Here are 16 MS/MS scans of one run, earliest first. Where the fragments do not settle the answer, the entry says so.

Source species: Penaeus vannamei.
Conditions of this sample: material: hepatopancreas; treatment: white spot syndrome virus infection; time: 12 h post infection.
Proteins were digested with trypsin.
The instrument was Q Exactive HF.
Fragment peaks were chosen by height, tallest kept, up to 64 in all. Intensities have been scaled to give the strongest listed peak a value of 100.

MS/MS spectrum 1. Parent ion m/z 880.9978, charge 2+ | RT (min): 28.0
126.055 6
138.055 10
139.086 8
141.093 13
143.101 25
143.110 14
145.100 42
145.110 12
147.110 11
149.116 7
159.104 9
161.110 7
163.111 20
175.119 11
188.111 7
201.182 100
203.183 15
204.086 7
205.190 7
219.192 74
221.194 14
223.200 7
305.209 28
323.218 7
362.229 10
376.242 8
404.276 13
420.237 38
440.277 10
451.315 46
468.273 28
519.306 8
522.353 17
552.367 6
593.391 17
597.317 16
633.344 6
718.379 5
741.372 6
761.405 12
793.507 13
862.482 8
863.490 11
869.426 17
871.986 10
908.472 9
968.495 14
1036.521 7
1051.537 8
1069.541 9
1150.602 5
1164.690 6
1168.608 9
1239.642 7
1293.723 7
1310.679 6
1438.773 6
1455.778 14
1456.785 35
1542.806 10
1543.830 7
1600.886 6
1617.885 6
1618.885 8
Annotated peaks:
mz,ion
305.209,whole tag
420.237,b1
451.315,y1
519.306,b2
552.367,y2
633.344,b3
761.405,b4
871.986,precursor-NH3^2+
908.472,b5
1036.521,b6
Best hit: [iTRAQ8plex]-DVNQFQTATK[iTRAQ8plex] picked at isotope +1
Chance of being right: 0.99

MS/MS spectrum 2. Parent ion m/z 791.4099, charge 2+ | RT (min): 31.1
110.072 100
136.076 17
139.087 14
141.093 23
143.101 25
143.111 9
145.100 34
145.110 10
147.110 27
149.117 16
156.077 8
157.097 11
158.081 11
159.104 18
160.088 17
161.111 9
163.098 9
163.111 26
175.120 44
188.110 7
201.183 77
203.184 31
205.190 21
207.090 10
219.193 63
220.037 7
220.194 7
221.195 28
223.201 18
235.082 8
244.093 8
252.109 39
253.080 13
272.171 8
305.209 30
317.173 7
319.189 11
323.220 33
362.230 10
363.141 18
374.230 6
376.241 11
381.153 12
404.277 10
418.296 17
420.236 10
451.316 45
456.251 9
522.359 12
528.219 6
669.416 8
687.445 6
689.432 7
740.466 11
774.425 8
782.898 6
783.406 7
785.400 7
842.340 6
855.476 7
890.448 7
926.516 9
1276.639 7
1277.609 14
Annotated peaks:
mz,ion
110.072,Imm-H
235.082,b2-NH3
252.109,b2
363.141,b3-H2O
381.153,b3
451.316,y1
522.359,y2
528.219,b4
669.416,y3
740.466,y4
782.898,precursor-NH3^2+
783.406,precursor-NH3^2+ 13C
842.340,b7
855.476,y5
926.516,y6
Best hit: HNEFQADAFAK[iTRAQ8plex]
Chance of being right: 0.90

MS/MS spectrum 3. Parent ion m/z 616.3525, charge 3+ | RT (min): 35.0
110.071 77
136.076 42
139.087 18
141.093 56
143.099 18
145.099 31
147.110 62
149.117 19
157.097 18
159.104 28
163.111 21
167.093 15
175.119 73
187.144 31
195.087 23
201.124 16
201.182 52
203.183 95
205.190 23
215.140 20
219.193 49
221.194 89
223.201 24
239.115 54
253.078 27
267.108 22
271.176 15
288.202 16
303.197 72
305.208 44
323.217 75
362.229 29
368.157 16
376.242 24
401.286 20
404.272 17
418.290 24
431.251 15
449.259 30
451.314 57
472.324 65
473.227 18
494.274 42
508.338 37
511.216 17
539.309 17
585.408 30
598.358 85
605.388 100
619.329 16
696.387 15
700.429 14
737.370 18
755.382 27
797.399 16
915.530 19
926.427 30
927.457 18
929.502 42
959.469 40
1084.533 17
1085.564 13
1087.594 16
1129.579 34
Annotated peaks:
mz,ion
303.197,y3^2+
305.208,whole tag
362.229,b1
431.251,b2-H2O
449.259,b2
451.314,y1
508.338,y2
605.388,y3
619.329,b4
959.469,b8
1129.579,b10
Best hit: [iTRAQ8plex]-GSP[Oxidation]GPAGDLGLPGK[iTRAQ8plex]
Chance of being right: 0.75

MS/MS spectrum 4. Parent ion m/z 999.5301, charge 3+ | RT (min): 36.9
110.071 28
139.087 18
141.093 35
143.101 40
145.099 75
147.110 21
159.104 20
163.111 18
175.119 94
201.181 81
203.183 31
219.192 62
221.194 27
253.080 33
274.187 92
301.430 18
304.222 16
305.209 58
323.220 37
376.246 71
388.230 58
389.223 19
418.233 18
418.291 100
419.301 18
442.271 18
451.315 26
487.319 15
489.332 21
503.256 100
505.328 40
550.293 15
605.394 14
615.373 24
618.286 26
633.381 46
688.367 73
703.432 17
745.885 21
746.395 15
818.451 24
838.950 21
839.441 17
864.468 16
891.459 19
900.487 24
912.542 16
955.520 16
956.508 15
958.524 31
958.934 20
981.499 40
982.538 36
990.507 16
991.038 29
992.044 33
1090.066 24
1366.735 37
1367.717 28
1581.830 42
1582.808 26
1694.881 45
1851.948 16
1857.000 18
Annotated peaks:
mz,ion
110.071,Imm-H
175.119,y1
376.246,b1
489.332,b2
688.367,y11^2+
703.432,b4
745.885,y12^2+
818.451,b5
900.487,y15^2+
955.520,b6
958.524,y8
1090.066,y18^2+
Best hit: [iTRAQ8plex]-ALVDDHNQPIVN[Deamidated]NFRPPQPLNHR
Chance of being right: 0.85

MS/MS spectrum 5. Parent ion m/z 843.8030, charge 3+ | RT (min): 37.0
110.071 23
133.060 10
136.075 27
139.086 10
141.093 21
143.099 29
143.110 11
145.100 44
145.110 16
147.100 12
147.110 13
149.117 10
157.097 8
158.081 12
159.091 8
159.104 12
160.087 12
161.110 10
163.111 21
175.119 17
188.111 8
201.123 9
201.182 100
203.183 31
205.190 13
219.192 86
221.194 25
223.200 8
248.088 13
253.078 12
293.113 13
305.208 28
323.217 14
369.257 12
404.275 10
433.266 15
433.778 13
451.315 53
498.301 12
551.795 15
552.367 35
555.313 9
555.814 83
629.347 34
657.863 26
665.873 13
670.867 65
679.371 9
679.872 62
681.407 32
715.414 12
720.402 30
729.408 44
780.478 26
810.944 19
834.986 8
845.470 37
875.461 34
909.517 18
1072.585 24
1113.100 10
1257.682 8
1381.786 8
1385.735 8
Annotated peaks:
mz,ion
136.075,Imm-Y
201.123,int(TV)
293.113,int(YE)
369.257,b1^2+
433.778,b2^2+
451.315,y1
498.301,b3^2+
552.367,y2
555.814,b4^2+
629.347,b5^2+
670.867,b6-H2O^2+
679.872,b6^2+
681.407,y3
720.402,b7-H2O^2+
729.408,b7^2+
780.478,y4
810.944,b8^2+
875.461,b9^2+
909.517,y5
1072.585,y6
1257.682,b5
Best hit: [iTRAQ8plex]-K[iTRAQ8plex]EEDFTVYEVETK[iTRAQ8plex]
Chance of being right: 0.99

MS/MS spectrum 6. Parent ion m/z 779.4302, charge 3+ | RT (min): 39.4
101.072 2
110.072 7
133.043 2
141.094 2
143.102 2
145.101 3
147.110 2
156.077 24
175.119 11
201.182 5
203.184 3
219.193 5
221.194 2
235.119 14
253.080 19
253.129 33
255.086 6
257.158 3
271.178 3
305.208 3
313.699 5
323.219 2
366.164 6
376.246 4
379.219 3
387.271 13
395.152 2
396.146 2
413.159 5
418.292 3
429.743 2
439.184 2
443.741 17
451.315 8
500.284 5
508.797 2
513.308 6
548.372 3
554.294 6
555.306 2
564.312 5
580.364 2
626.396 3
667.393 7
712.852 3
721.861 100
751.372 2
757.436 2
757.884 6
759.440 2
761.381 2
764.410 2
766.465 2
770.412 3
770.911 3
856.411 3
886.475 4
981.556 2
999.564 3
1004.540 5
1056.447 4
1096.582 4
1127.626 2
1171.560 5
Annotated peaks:
mz,ion
101.072,Imm-Q
110.072,Imm-H
257.158,b2^2+
313.699,b3^2+
376.246,b1
379.219,b4^2+
443.741,b5^2+
451.315,y1
500.284,b6^2+
513.308,b2
555.306,b7-H2O^2+
564.312,b7^2+
580.364,y2
626.396,b3
667.393,y3
757.436,b4
766.465,y4
886.475,b5
981.556,y7
999.564,b6
1096.582,y8
1127.626,b7
Best hit: [iTRAQ8plex]-AHIMEIQLN[Deamidated]GGTVSEK[iTRAQ8plex]
Chance of being right: 0.95

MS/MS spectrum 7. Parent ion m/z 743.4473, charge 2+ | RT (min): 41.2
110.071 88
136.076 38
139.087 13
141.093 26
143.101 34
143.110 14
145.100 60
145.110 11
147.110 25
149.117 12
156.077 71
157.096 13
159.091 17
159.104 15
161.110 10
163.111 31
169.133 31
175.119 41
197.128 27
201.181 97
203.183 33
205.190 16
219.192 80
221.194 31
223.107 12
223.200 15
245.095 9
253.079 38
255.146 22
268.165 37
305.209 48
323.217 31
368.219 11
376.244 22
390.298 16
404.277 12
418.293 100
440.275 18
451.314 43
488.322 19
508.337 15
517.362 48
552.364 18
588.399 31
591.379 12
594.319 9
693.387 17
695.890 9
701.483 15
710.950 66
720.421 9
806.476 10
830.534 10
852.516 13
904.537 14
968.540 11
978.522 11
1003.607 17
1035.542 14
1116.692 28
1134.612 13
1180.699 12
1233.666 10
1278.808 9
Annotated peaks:
mz,ion
305.209,whole tag
390.298,a1
418.293,b1
451.314,y1
508.337,y2
517.362,b2
588.399,b3
701.483,b4
710.950,precursor-CH4SO^2+
720.421,y4-CH4SO
830.534,b5
904.537,y6-CH4SO
968.540,y6
1003.607,y7-CH4SO
Best hit: [iTRAQ8plex]-LVALEM[Oxidation]GK[iTRAQ8plex] picked at isotope +1
Chance of being right: 0.99

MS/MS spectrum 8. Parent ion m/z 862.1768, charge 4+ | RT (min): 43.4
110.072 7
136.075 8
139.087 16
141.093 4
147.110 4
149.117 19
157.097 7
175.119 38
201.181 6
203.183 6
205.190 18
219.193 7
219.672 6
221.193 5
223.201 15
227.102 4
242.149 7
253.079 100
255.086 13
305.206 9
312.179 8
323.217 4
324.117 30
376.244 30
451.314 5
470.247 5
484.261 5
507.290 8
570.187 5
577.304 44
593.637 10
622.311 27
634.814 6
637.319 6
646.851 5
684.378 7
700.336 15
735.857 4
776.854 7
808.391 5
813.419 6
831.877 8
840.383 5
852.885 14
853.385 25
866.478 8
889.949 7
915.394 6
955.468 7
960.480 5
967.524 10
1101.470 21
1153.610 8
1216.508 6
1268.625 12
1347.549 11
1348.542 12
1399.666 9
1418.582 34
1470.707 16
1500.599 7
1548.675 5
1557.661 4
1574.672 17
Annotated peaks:
mz,ion
110.072,Imm-H
175.119,y1
470.247,y4
593.637,b10^3+
637.319,b11^3+
646.851,b6^2+
684.378,y6
813.419,y7
889.949,b10^2+
955.468,b11^2+
960.480,y8
Best hit: [iTRAQ8plex]-K[iTRAQ8plex]STDDHLEN[Deamidated]EMIFDSNFETLSHAR
Chance of being right: 0.75

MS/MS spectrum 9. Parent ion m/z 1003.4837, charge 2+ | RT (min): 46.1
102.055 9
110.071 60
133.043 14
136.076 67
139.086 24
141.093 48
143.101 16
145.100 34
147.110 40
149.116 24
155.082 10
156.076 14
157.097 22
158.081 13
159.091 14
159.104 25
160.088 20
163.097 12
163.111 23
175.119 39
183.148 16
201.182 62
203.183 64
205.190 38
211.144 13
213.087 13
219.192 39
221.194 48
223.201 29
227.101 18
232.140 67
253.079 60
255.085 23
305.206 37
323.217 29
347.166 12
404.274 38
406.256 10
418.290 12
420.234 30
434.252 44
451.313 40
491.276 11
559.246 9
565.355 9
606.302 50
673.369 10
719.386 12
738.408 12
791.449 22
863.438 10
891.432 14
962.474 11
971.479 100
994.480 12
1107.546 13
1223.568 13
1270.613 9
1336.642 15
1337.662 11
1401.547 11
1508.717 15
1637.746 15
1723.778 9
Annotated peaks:
mz,ion
102.055,Imm-E
136.076,Imm-Y
175.119,y1
232.140,y2
406.256,a1
434.252,b1
491.276,b2
606.302,b3
719.386,b4
863.438,b6
994.480,b7
1270.613,b9
Best hit: [iTRAQ8plex]-EGDIGSMLYIM[Oxidation]EGGGR picked at isotope +1
Chance of being right: 0.99

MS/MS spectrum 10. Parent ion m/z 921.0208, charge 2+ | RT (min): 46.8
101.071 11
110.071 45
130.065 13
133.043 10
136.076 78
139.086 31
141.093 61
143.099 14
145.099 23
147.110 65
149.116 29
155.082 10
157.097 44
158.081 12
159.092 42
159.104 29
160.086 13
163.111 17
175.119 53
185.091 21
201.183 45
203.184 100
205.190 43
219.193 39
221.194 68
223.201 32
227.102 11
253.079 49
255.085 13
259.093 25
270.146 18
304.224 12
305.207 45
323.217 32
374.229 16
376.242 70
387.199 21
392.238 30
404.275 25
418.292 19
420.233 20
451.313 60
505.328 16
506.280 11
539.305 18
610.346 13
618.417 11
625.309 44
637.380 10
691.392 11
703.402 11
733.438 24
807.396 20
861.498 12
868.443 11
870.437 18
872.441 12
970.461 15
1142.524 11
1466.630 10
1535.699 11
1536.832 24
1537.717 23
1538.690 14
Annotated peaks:
mz,ion
101.071,Imm-Q
392.238,b1
451.313,y1
505.328,b2
618.417,b3
637.380,y3
733.438,b4
861.498,b5
Best hit: [iTRAQ8plex]-SILDQLTEGEK[iTRAQ8plex]
Chance of being right: 0.75

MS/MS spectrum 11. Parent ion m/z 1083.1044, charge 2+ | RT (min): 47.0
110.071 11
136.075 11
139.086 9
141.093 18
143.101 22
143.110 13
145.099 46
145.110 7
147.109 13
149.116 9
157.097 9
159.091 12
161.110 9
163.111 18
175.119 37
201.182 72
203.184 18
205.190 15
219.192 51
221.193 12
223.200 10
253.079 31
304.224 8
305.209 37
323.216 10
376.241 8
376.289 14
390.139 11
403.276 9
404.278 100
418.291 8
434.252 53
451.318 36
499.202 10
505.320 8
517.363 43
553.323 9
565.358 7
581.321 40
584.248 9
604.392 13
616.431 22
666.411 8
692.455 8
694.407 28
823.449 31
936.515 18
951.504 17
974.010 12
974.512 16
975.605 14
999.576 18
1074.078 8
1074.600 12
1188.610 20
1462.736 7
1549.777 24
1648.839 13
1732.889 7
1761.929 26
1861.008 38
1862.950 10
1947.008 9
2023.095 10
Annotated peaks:
mz,ion
305.209,whole tag
376.289,a1
404.278,b1
451.318,y1
517.363,b2
565.358,y2
616.431,b3
1074.600,precursor-NH3^2+
1188.610,b8
1462.736,y10
1549.777,y11
1648.839,y12
1761.929,y13
Best hit: [iTRAQ8plex]-VLVSSNFDEVALNK[iTRAQ8plex] with a sodium ion in place of a proton (+21.982 Da) (unlocalised)
Chance of being right: 0.90

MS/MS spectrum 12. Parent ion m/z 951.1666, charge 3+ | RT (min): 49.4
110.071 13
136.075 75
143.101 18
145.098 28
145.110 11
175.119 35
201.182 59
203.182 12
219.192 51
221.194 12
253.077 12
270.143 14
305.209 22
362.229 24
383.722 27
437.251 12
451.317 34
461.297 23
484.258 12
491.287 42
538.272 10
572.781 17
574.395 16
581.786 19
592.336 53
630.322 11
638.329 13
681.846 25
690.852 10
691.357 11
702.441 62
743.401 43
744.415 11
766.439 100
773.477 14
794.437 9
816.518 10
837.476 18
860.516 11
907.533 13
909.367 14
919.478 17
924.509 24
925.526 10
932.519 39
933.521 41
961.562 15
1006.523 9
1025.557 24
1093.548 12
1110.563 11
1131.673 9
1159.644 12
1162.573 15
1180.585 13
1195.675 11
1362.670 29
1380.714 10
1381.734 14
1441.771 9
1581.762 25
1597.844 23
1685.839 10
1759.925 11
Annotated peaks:
mz,ion
136.075,Imm-Y
383.722,y4^2+
451.317,y1
491.287,b1
592.336,b2
702.441,y4-CH4SO
766.439,y4
773.477,y5-CH4SO
837.476,y5
860.516,y6-CH4SO
924.509,y6
961.562,y7-CH4SO
1006.523,b6
1025.557,y7
1093.548,b7
1162.573,b8-H2O
1180.585,b8
1195.675,y9
1362.670,b10-H2O
1380.714,b10
Best hit: [iTRAQ8plex]-WTP[Oxidation]TEASSLSYLGITSAPAM[Oxidation]K[iTRAQ8plex]
Chance of being right: 0.35

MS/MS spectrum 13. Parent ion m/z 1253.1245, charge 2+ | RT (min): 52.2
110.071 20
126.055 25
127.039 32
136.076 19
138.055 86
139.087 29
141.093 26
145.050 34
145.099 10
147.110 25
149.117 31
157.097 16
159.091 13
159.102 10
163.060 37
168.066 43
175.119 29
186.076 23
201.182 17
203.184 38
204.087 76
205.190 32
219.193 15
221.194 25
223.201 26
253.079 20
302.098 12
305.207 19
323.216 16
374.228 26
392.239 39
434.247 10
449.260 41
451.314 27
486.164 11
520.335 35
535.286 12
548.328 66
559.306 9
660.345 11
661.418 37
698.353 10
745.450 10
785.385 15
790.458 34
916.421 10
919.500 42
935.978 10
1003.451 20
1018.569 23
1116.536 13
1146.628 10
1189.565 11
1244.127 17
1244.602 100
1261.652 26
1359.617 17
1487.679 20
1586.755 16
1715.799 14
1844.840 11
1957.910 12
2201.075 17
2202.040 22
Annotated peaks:
mz,ion
136.076,Imm-Y
157.097,int(GV)
175.119,y1
392.239,b1
449.260,b2
520.335,a3
535.286,y5
548.328,b3
661.418,b4
698.353,y6
785.385,y7
790.458,b5
916.421,y8
919.500,b6
1003.451,y9
1018.569,b7
1116.536,y10
1146.628,b8
1244.127,precursor-H2O^2+
1244.602,y12
1261.652,b9
1359.617,y13
1487.679,y14
1586.755,y15
1715.799,y16
1844.840,y17
1957.910,y18
Best hit: [iTRAQ8plex]-SGVLEEVQDGALSMSYSTATR
Chance of being right: 0.99

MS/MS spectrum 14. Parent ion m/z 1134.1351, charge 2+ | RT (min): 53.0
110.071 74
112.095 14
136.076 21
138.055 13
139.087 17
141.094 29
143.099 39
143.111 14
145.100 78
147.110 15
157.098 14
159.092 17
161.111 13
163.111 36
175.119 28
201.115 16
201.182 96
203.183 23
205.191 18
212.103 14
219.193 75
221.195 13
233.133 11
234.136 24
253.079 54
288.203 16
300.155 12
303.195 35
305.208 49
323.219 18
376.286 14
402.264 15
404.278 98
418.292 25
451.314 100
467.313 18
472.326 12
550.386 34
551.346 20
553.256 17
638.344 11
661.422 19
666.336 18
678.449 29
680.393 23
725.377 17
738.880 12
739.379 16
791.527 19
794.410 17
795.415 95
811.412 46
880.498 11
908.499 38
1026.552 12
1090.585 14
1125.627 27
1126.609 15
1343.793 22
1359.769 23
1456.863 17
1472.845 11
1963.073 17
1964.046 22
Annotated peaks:
mz,ion
110.071,Imm-H
376.286,a1
404.278,b1
451.314,y1
550.386,y2
551.346,b2
661.422,y3-NH3
678.449,y3
680.393,b3
738.880,b10^2+
739.379,b10^2+ 13C
791.527,y4
795.415,b4
908.499,b5
1125.627,precursor-NH3^2+
1359.769,y9
1472.845,y10
Best hit: [iTRAQ8plex]-VFEDLP[Oxidation]NFGHIQVK[iTRAQ8plex]
Chance of being right: 0.55
Alternatives: [iTRAQ8plex]-VFEDLPNFGH[Oxidation]IQVK[iTRAQ8plex], probability 0.15
Localization is not certain.

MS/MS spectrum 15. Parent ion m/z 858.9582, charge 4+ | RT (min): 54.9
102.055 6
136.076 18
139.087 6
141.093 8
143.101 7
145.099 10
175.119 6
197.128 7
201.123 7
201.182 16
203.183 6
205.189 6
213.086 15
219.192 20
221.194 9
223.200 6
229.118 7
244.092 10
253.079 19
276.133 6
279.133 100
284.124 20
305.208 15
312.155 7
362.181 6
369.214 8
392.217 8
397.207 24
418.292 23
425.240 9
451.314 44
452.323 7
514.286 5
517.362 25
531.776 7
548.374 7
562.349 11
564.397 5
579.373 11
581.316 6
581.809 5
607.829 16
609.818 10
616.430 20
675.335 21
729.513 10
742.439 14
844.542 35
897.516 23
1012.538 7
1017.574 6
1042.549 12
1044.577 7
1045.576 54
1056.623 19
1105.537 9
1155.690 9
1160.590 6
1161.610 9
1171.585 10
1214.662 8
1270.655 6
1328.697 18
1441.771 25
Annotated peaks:
mz,ion
102.055,Imm-E
136.076,Imm-Y
312.155,int(PDV)
418.292,b1
425.240,int(VLDP)
451.314,y1
517.362,b2
562.349,y2-NH3
579.373,y2
616.430,b3
729.513,b4
742.439,y3
844.542,b5
1042.549,y6
1056.623,b7
1155.690,b8
1171.585,y7
1270.655,y8
Best hit: [iTRAQ8plex]-LVVLDPDVVNYNEFQIVEGN[Deamidated]QYQK[iTRAQ8plex]
Chance of being right: 0.75
Alternatives: [iTRAQ8plex]-LVVLDPDVVNYNEFQIVEGNQ[Deamidated]YQK[iTRAQ8plex], probability 0.20
Localization is not certain.

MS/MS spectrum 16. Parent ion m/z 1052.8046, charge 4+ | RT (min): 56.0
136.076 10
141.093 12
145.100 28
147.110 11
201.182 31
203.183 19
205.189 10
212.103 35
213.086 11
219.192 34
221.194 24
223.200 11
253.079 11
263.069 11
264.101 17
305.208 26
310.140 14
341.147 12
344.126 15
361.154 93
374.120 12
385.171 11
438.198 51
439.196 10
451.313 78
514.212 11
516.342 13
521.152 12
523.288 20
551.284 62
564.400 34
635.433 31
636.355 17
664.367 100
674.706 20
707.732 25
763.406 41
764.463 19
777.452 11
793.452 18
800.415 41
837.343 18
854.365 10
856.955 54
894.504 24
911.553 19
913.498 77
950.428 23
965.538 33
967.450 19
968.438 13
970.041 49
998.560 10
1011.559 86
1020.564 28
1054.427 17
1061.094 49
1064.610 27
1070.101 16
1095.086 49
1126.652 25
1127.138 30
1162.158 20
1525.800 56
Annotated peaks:
mz,ion
264.101,y2
344.126,y3-NH3
361.154,y3
374.120,int(DEE)
521.152,int(DEEM[Oxidation])
793.452,y4
800.415,b8^2+
856.955,b9^2+
894.504,y5
913.498,b10^2+
965.538,y6
970.041,b11^2+
1011.559,b12-H2O^2+
1020.564,b12^2+
1061.094,b13-H2O^2+
1064.610,y7
1070.101,b13^2+
1162.158,b15^2+
Best hit: [iTRAQ8plex]-NK[iTRAQ8plex]FENNEDLLLTVLAAMDEEM[Oxidation]VVATK[iTRAQ8plex]PNM
Chance of being right: 0.50
Alternatives: [iTRAQ8plex]-NK[iTRAQ8plex]FENNEDLLLTVLAAM[Oxidation]DEEMVVATK[iTRAQ8plex]PNM, probability 0.45
Localization is not certain.